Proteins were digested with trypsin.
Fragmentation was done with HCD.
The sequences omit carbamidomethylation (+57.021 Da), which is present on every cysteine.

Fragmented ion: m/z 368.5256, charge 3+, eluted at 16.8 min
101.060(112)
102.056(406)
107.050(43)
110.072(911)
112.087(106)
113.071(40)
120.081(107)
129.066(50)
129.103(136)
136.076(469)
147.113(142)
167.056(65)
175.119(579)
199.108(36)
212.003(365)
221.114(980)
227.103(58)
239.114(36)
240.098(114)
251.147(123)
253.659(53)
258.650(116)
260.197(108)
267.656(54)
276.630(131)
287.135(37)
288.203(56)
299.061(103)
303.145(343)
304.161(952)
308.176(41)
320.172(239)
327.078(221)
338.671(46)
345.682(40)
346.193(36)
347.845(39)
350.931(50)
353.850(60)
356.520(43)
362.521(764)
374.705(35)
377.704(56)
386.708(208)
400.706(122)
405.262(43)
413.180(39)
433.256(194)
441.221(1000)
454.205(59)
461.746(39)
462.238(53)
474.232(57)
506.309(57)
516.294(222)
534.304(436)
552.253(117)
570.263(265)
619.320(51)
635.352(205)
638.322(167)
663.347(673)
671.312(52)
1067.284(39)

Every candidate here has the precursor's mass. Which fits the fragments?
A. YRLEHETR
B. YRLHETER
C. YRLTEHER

YRLTEHER, candidate C. Matches among the b and y ions: 4 for A, 6 for B and 12 for C.

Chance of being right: 99%
Matched peaks: 175.119 y1 +R, 304.161 y2 +E, 441.221 y3 +H, 221.114 y3(2+), 570.263 y4 +E, 671.312 y5 +T, 320.172 b2 +YR, 433.256 b3 +L, 534.304 b4 +T, 267.656 b4(2+), 663.347 b5 +E, 400.706 b6(2+) +H, 287.135 y2-NH3, 552.253 y4-H2O, 276.630 y4-H2O(2+), 461.746 y7-H2O(2+), 462.238 y7-NH3(2+), 303.145 b2-NH3, 516.294 b4-H2O, 258.650 b4-H2O(2+), 405.262 a3, 506.309 a4, 635.352 a5, 362.521 precursor-H2O(3+), 102.056 imm. E, 110.072 imm. H, 112.087 imm. R-NH3, 136.076 imm. Y